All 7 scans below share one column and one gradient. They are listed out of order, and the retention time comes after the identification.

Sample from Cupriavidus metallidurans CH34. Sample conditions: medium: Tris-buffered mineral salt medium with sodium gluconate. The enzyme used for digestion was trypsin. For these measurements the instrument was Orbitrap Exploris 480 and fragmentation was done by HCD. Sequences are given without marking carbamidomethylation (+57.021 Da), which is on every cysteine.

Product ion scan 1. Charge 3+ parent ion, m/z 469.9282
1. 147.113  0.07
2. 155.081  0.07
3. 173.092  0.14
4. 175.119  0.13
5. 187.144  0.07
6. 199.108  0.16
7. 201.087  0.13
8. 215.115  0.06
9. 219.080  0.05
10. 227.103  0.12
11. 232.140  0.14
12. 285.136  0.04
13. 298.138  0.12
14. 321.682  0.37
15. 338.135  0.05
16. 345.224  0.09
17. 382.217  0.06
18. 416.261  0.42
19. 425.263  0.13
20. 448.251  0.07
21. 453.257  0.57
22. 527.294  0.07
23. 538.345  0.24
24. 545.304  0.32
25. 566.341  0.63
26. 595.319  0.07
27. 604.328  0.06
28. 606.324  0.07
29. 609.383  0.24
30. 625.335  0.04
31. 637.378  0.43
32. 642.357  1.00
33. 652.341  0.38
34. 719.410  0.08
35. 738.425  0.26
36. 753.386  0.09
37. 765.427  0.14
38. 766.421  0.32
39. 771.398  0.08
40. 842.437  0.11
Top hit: RAPGALAEPEAIGR
Certainty: secure
Alternatives: none found
Labelled peaks: 175.12 (y1 +R) | 232.14 (y2 +G) | 345.22 (y3 +I) | 416.26 (y4 +A) | 545.30 (y5 +E) | 642.36 (y6 +P) | 321.68 (y6++) | 771.40 (y7 +E) | 842.44 (y8 +A) | 382.22 (b4) | 453.26 (b5 +A) | 566.34 (b6 +L) | 637.38 (b7 +A) | 766.42 (b8 +E) | 215.12 (y2-NH3) | 527.29 (y5-H2O) | 625.34 (y6-NH3) | 753.39 (y7-H2O) | 425.26 (a5) | 538.35 (a6) | 609.38 (a7) | 738.43 (a8) | 155.08 (internal PG) | 199.11 (internal EP-CO) | 201.09 (internal AE) | 227.10 (internal EP) | 298.14 (internal AEP)
Apparently also in the isolation window: ATIGFTTAR (2+), giving 173.09 (b2) | 448.25 (y4) | 595.32 (y5) | 652.34 (y6) | 765.43 (y7)
tR = 43.3 min

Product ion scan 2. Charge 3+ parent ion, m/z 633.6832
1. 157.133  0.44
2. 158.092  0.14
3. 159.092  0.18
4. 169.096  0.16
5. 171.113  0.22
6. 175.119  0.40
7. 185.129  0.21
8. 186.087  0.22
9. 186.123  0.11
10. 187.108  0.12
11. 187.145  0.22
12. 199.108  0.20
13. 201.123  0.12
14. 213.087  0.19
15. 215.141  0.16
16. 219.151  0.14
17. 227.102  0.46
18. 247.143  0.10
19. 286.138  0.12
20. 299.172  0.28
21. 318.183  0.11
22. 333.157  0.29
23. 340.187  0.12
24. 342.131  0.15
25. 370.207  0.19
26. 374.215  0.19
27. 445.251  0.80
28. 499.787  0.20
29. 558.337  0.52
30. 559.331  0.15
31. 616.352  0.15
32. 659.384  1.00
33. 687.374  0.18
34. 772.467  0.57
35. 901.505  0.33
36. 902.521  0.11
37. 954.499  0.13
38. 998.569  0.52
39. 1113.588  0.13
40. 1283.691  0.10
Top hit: ALNAFVAVDPELTLAQAR
Certainty: secure
Alternatives: none found
Labelled peaks: 175.12 (y1 +R) | 374.22 (y3 +QA) | 445.25 (y4 +A) | 558.34 (y5 +L) | 659.38 (y6 +T) | 772.47 (y7 +L) | 901.51 (y8 +E) | 998.57 (y9 +P) | 499.79 (y9++) | 1113.59 (y10 +D) | 1283.69 (y12 +AV) | 185.13 (b2 +AL) | 299.17 (b3 +N) | 370.21 (b4 +A) | 616.35 (b6 +FV) | 687.37 (b7 +A) | 158.09 (y1-NH3) | 157.13 (a2) | 171.11 (internal VA) | 186.09 (internal NA) | 187.15 (internal LT-CO) | 199.11 (internal PE-CO) | 213.09 (internal DP) | 215.14 (internal LT) | 219.15 (internal FV-CO) | 227.10 (internal PE) | 247.14 (internal FV) | 286.14 (internal AVD) | 318.18 (internal AFV) | 333.16 (internal NAF) | 340.19 (internal PEL) | 342.13 (internal DPE)
tR = 129.1 min

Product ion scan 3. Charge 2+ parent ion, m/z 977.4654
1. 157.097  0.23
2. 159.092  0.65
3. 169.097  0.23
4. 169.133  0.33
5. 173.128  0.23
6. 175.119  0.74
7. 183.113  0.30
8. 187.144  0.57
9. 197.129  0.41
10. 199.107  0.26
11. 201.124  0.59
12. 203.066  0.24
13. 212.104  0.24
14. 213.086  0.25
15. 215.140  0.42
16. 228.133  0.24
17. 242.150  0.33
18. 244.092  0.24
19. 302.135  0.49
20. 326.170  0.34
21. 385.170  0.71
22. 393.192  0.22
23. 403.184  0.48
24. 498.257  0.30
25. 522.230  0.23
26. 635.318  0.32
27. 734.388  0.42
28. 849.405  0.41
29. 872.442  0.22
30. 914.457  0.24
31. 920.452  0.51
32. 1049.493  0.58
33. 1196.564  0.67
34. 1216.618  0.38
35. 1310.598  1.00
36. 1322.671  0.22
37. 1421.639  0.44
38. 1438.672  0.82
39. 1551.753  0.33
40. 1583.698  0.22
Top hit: SDVTLQNFEADVIEMSR
Certainty: secure
Alternatives: none found
Labelled peaks: 175.12 (y1 +R) | 393.19 (y3 +MS) | 522.23 (y4 +E) | 635.32 (y5 +I) | 734.39 (y6 +V) | 849.41 (y7 +D) | 920.45 (y8 +A) | 1049.49 (y9 +E) | 1196.56 (y10 +F) | 1310.60 (y11 +N) | 1438.67 (y12 +Q) | 1551.75 (y13 +L) | 203.07 (b2 +SD) | 302.14 (b3 +V) | 403.18 (b4 +T) | 1421.64 (y12-NH3) | 385.17 (b4-H2O) | 498.26 (b5-H2O) | 173.13 (internal VT-CO) | 183.11 (internal VT-H2O) | 187.14 (internal TL-CO) | 197.13 (internal TL-H2O) | 201.12 (internal VT) | 215.14 (internal TL) | 242.15 (internal LQ)
tR = 135.8 min

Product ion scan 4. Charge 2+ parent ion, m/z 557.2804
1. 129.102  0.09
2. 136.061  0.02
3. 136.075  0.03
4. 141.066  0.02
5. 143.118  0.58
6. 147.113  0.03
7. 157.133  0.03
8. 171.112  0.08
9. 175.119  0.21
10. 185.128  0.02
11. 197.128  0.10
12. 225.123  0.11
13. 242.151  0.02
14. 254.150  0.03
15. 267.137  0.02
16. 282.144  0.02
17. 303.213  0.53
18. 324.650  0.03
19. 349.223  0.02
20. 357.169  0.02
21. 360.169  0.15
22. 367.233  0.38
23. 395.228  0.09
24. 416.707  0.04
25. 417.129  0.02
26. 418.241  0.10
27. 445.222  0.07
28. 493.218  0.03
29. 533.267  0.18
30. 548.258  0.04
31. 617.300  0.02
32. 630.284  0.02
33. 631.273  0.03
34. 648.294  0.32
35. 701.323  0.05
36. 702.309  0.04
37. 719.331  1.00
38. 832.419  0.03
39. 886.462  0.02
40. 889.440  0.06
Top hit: [Gln->pyro-Glu]-QLGIADDDKR
Certainty: secure
Alternatives: none found
Labelled peaks: 175.12 (y1 +R) | 303.21 (y2 +K) | 418.24 (y3 +D) | 533.27 (y4 +D) | 648.29 (y5 +D) | 324.65 (y5++) | 719.33 (y6 +A) | 360.17 (y6++) | 832.42 (y7 +I) | 416.71 (y7++) | 889.44 (y8 +G) | 445.22 (y8++) | 225.12 (b2 +[Gln->pyro-Glu]-QL) | 282.14 (b3 +G) | 395.23 (b4 +I) | 630.28 (y5-H2O) | 631.27 (y5-NH3) | 701.32 (y6-H2O) | 702.31 (y6-NH3) | 197.13 (a2) | 254.15 (a3) | 367.23 (a4) | 143.12 (internal LG-CO) | 157.13 (internal IA-CO) | 171.11 (internal LG) | 185.13 (internal IA) | 242.15 (internal GIA)
tR = 42.4 min

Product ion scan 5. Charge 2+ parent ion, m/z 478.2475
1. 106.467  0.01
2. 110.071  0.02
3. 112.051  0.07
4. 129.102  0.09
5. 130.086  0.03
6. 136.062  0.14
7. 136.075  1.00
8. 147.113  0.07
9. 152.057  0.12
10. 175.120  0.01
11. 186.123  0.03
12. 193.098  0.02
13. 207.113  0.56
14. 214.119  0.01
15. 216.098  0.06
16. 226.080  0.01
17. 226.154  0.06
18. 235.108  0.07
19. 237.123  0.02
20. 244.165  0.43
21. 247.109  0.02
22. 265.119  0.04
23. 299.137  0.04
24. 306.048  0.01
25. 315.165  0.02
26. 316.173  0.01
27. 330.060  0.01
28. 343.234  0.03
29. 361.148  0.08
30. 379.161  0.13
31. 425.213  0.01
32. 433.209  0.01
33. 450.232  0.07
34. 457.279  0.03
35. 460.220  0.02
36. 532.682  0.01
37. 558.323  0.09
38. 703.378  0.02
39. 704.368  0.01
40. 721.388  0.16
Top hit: AYYTNVPK
Certainty: secure
Alternatives: none found
Labelled peaks: 147.11 (y1 +K) | 244.17 (y2 +P) | 343.23 (y3 +V) | 457.28 (y4 +N) | 558.32 (y5 +T) | 721.39 (y6 +Y) | 235.11 (b2 +AY) | 129.10 (y1-H2O) | 130.09 (y1-NH3) | 226.15 (y2-H2O) | 703.38 (y6-H2O) | 704.37 (y6-NH3) | 207.11 (a2) | 186.12 (internal NV-CO) | 214.12 (internal NV) | 216.10 (internal TN) | 237.12 (internal YT-CO) | 247.11 (internal YT-H2O) | 265.12 (internal YT) | 315.17 (internal TNV) | 361.15 (internal YTN-H2O) | 379.16 (internal YTN) | 136.08 (immonium Y)
tR = 32.1 min

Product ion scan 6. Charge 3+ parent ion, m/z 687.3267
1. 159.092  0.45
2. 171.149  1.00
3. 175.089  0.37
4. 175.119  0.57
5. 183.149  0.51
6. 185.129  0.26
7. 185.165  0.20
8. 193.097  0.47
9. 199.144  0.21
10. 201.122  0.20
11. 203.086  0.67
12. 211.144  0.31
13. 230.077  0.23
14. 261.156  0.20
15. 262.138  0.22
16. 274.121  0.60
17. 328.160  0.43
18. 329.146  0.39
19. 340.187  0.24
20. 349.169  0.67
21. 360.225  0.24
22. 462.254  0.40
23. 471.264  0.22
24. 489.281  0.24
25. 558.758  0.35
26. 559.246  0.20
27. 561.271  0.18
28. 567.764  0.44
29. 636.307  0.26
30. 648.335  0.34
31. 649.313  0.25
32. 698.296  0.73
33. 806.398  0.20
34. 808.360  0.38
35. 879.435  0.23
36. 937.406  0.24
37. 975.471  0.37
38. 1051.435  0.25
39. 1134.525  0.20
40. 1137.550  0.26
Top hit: VVPLENEDINECWISDK
Certainty: secure
Alternatives: none found
Labelled peaks: 262.14 (y2 +DK) | 349.17 (y3 +S) | 175.09 (y3++) | 462.25 (y4 +I) | 648.34 (y5 +W) | 808.36 (y6 +C) | 937.41 (y7 +E) | 1051.44 (y8 +N) | 199.14 (b2 +VV) | 171.15 (a2) | 340.19 (internal PLE) | 698.30 (internal PLENED) | 159.09 (immonium W)
tR = 97.4 min

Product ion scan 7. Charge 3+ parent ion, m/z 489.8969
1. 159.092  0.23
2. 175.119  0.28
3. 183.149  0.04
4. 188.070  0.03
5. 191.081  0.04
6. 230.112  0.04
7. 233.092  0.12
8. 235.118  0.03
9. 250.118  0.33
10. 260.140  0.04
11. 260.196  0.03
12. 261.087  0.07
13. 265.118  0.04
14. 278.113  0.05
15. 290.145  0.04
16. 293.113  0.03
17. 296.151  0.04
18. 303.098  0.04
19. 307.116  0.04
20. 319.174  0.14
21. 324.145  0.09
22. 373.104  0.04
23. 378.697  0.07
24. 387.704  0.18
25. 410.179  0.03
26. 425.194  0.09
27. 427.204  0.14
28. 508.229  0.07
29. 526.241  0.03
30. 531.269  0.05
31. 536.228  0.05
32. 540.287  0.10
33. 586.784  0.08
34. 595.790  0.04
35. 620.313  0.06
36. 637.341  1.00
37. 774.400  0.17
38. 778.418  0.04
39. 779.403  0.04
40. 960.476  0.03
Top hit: NYETWHPLHDR
Certainty: secure
Alternatives: none found
Labelled peaks: 175.12 (y1 +R) | 290.15 (y2 +D) | 427.20 (y3 +H) | 540.29 (y4 +L) | 637.34 (y5 +P) | 319.17 (y5++) | 774.40 (y6 +H) | 387.70 (y6++) | 960.48 (y7 +W) | 531.27 (y8++ +T) | 595.79 (y9++ +E) | 278.11 (b2 +NY) | 410.18 (y3-NH3) | 620.31 (y5-NH3) | 378.70 (y6-H2O++) | 586.78 (y9-H2O++) | 261.09 (b2-NH3) | 250.12 (a2) | 235.12 (internal HP) | 265.12 (internal YE-CO) | 293.11 (internal YE) | 296.15 (internal WH-CO) | 324.15 (internal WH) | 425.19 (internal TWH) | 159.09 (immonium W)
tR = 36.8 min